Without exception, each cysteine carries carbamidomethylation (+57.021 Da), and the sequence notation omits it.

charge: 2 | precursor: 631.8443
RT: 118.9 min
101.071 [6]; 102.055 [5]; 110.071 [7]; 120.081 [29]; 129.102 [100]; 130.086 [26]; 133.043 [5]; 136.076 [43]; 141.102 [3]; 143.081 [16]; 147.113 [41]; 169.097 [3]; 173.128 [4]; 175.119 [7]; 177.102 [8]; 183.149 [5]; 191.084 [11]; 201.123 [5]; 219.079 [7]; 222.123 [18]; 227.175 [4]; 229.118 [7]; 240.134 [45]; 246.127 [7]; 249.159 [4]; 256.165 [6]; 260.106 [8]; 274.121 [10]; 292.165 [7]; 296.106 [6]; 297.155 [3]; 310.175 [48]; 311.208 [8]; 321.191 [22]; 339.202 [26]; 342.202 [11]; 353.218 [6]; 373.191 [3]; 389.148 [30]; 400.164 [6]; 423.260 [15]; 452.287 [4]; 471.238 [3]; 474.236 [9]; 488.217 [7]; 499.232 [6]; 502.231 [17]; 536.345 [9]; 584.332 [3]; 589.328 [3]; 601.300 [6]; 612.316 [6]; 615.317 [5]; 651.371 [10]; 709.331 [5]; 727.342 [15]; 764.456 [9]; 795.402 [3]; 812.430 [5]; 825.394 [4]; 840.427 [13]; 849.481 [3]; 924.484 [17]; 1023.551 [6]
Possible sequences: {"[-17.0265]-QKVCLDIIYK": "99%"}
Modified residues: cyclisation to pyroglutamate on the N-terminus
Elemental formula: C58H95N13O16S
Mass error: +0.0 ppm
Cleavages seen: 8 of 9
Protein match: DNA-dependent protein kinase catalytic subunit (PRKDC, P78527)
Residues: 2432-2441
Protein's organism: Homo sapiens
Observed mass: 1261.674 Da
Fragment annotation: 129.10 = y1-H2O, 310.18 = y2, 240.13 = b2, 136.08 = immonium Y, 147.11 = y1, 389.15 = int CLD, 130.09 = y1-NH3, 339.20 = b3, 321.19 = b3-H2O, 222.12 = b2-H2O, 502.23 = int CLDI, 924.48 = y7, 727.34 = b6, 423.26 = y3, 840.43 = b7, 342.20 = int LDI, 274.12 = int CL, 651.37 = y5, 764.46 = y6, 536.35 = y4, 260.11 = int VC, 311.21 = a3, 488.22 = int VCLD, 292.17 = y2-H2O, 246.13 = int CL-CO, 229.12 = int LD, 1023.55 = y8, 499.23 = b4, 612.32 = b5, 101.07 = immonium Q, 133.04 = immonium C(cam), 201.12 = int LD-CO, 812.43 = a7, 709.33 = b6-H2O, 227.18 = int II, 373.19 = int VCL, 471.24 = a4

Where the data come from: Biological source: Homo sapiens. The sample: material: peripheral blood mononuclear cells; treatment: inflammatory stimulation plus dexamethasone; extract: nuclear proteins; method: Q Exactive LC-MS/MS. Digested with trypsin. Fragmented using HCD.